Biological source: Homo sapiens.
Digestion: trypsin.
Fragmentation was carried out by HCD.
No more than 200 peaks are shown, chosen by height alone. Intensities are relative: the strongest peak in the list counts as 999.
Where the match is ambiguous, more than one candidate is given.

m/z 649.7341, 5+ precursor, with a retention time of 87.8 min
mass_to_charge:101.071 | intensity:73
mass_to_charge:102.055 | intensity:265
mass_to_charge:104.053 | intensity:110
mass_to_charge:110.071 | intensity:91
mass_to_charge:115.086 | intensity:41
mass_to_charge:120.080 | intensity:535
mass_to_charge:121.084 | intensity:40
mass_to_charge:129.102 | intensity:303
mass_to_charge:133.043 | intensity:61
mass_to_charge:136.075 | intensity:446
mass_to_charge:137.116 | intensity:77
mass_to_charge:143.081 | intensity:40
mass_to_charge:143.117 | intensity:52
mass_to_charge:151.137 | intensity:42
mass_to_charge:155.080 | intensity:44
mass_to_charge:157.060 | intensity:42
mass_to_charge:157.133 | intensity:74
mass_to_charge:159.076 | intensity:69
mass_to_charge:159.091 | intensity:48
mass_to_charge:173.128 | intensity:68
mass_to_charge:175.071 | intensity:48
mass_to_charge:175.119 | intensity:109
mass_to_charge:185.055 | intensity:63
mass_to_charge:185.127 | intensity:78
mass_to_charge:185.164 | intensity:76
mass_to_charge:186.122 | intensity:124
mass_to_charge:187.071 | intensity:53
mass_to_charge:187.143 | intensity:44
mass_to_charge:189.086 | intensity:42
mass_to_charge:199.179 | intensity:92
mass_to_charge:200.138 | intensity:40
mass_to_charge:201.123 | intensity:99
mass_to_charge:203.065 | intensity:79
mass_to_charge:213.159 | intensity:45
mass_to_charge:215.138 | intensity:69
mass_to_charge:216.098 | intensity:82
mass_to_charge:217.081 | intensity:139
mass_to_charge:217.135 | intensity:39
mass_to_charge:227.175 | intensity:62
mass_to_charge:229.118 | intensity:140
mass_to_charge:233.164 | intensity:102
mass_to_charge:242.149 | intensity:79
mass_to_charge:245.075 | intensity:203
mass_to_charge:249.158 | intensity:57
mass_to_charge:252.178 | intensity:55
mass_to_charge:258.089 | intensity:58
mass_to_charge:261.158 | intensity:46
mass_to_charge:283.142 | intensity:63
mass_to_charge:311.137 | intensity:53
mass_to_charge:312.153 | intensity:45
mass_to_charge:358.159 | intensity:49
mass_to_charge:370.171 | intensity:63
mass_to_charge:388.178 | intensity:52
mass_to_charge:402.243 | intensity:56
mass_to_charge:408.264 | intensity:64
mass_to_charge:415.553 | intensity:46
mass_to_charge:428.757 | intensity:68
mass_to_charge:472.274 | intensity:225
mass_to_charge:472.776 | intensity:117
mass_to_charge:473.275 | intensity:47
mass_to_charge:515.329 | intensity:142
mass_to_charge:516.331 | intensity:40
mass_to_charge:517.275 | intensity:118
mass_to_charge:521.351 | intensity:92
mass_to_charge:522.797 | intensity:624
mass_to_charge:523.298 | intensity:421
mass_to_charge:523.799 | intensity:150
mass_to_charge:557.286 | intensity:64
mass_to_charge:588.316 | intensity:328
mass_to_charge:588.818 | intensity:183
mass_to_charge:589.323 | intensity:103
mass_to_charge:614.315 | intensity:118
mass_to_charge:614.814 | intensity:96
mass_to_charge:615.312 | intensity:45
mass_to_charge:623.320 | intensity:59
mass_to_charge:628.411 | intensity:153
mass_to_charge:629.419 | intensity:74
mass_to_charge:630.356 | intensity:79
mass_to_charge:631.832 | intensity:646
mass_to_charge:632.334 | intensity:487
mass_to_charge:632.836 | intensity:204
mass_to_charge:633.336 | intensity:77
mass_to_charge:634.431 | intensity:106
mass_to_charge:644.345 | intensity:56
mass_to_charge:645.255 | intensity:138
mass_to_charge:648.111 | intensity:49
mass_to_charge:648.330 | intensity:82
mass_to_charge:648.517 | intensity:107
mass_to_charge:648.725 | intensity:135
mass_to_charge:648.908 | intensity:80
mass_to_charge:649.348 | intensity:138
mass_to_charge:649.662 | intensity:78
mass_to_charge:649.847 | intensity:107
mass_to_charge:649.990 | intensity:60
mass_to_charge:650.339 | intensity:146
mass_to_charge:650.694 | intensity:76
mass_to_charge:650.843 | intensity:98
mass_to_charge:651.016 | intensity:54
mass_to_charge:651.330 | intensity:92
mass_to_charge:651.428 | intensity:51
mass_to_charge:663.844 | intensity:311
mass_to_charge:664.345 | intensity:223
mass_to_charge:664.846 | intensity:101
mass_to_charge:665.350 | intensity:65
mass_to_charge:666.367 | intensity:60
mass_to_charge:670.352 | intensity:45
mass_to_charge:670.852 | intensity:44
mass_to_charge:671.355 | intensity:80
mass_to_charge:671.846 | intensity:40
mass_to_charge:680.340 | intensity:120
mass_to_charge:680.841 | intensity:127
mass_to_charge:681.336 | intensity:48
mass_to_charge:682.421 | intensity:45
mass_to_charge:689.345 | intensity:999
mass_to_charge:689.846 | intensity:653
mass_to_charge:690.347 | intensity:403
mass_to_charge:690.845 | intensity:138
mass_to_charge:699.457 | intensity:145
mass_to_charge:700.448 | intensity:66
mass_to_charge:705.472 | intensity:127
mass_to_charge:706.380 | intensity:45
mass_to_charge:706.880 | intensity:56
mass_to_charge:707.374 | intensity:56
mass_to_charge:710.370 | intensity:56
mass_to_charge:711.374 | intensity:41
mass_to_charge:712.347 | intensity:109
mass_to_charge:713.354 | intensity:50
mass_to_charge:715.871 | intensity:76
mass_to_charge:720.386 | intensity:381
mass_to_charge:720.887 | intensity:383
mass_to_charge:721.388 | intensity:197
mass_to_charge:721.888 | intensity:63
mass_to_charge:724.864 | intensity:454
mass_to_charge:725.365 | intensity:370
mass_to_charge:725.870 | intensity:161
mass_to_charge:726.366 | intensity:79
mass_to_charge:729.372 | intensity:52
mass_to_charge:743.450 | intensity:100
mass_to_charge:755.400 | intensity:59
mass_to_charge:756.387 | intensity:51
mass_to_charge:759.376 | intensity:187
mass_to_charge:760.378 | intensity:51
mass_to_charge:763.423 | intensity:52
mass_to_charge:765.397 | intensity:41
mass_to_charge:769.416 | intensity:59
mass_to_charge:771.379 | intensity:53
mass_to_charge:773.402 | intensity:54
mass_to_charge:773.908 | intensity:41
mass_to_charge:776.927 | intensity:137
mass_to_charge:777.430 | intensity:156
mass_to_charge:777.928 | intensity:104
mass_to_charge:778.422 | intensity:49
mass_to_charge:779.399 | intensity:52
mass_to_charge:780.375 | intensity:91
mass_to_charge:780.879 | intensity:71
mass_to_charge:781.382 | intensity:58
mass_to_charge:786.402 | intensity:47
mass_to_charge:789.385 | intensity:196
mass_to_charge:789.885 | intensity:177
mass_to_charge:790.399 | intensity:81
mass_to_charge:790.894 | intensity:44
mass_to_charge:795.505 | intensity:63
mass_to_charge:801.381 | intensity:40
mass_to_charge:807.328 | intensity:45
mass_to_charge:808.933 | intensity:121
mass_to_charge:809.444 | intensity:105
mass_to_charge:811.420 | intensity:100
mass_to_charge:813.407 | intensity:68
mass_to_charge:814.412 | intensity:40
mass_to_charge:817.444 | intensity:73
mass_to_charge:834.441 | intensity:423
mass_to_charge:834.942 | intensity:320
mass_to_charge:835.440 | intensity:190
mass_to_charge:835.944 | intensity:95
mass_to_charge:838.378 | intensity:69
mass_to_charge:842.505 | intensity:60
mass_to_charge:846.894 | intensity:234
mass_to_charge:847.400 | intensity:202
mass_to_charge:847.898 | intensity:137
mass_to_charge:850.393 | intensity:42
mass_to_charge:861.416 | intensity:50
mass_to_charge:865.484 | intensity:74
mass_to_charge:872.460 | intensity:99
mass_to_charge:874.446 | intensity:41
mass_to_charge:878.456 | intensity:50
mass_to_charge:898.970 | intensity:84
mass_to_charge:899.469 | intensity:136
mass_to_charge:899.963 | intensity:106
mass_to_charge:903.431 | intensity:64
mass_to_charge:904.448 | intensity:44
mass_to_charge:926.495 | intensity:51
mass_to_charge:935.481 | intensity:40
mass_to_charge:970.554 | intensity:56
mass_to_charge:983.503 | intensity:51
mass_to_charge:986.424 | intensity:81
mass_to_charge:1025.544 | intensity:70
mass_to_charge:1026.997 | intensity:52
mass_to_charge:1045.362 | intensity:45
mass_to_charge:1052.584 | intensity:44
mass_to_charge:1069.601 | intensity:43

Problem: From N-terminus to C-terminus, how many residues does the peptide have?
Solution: It has 30 residues.

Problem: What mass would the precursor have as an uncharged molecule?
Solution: That works out to 3243.634 Da: (m/z − 1.00728) × 5.

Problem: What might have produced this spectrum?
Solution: SDGKPC(cam)PPFKIVILDEADSMTSAAQAALRR 99%

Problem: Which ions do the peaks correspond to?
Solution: imm Q at 101.071, imm E at 102.055, imm M at 104.053, int AA-CO at 115.086, imm F at 120.080, imm F M+1 at 121.084, imm C(cam) at 133.043, int AA at 143.081, int AL-CO at 157.133, int SA at 159.076, a2 at 175.071, y1 at 175.119, b2-H2O at 185.055, int AL at 185.127, int IV-CO at 185.164, int GK at 186.122, int AD at 187.071, int TS at 189.086, int IL-CO at 199.179, int LD-CO at 201.123, b2 at 203.065, int IV at 213.159, int DE-CO at 217.081, int IL at 227.175, int LD at 229.118, int DE at 245.075, int PC(cam) at 258.089, int LDE at 358.159, b4-H2O at 370.171, b4 at 388.178, y8++ at 428.757, y9++ at 472.274, y9++ M+1 at 472.776, y9++ M+2 at 473.275, y10++ at 522.797, y10++ M+1 at 523.298, y10++ M+2 at 523.799, y11++ at 588.316, y11++ M+1 at 588.818, y11++ M+2 at 589.323, b11++ at 614.315, b11++ M+1 at 614.814, b11++ M+2 at 615.312, b17+++ at 623.320, y12++ at 631.832, y12++ M+1 at 632.334, y12++ M+2 at 632.836, y12++ M+3 at 633.336, b12++ at 663.844, b12++ M+1 at 664.345, b12++ M+2 at 664.846, b12++ M+3 at 665.350, y13-H2O++ at 680.340, y13-H2O++ M+1 at 680.841, int PPFKIV at 682.421, y13++ at 689.345, y13++ M+1 at 689.846, y13++ M+2 at 690.347, y13++ M+3 at 690.845, b13++ at 720.386, b13++ M+1 at 720.887, b13++ M+2 at 721.388, b13++ M+3 at 721.888, y14++ at 724.864, y14++ M+1 at 725.365, y14++ M+2 at 725.870, y14++ M+3 at 726.366, b14++ at 776.927, b14++ M+1 at 777.430, b14++ M+2 at 777.928, y15-H2O++ at 780.375, y15-H2O++ M+1 at 780.879, y15-H2O++ M+2 at 781.382, y15++ at 789.385, y15++ M+1 at 789.885, b15++ at 834.441, b15++ M+1 at 834.942, b15++ M+2 at 835.440, b15++ M+3 at 835.944, y16-NH3++ at 838.378, y16++ at 846.894, y16++ M+1 at 847.400, y16++ M+2 at 847.898, b16++ at 898.970, b16++ M+1 at 899.469, b16++ M+2 at 899.963, y17++ at 903.431, b19-NH3++ at 1026.997

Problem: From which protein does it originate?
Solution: Replication factor C subunit 4 (RFC4, P35249), residues 136 to 165.

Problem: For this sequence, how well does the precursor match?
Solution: The error is -1.2 ppm, given a calculated m/z of 649.7349.

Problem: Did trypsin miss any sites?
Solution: Cleavage was missed after K10 and R29, for a total of 2.